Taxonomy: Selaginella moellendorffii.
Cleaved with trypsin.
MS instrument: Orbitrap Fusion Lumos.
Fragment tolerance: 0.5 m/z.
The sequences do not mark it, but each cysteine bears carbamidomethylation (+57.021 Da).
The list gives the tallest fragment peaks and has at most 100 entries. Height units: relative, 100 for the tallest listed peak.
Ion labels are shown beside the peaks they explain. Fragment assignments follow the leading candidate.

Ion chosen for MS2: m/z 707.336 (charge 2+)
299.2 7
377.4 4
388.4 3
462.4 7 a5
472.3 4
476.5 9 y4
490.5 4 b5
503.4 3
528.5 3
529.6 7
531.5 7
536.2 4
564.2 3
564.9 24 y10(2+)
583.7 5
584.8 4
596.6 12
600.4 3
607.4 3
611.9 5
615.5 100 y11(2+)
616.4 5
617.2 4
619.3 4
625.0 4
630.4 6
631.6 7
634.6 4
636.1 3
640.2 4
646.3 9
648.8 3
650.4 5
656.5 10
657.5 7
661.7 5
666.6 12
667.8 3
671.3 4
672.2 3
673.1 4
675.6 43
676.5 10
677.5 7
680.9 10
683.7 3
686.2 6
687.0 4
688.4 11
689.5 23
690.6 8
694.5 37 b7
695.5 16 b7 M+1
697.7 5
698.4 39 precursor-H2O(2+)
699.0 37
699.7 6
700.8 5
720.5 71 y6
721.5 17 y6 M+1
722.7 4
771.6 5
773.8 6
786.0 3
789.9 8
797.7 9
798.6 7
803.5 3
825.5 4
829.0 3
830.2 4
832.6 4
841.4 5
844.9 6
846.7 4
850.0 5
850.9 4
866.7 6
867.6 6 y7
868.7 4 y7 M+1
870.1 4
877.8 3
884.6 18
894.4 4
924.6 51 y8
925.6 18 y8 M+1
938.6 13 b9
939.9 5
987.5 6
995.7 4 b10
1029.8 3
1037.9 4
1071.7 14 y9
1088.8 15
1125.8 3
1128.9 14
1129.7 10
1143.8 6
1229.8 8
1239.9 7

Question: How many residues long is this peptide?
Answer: Number of residues: 13.

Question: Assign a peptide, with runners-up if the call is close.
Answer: {"AITGFGM[Oxidation]PM[Oxidation]GPFR": 0.99}

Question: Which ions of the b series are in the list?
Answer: b5, b7, b9 and b10.

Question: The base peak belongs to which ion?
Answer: m/z 615.5, ion y11(2+), the last 11 residues (TGFGMPMGPFR), charge 2+.

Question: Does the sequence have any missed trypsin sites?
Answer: Missed cleavages: none.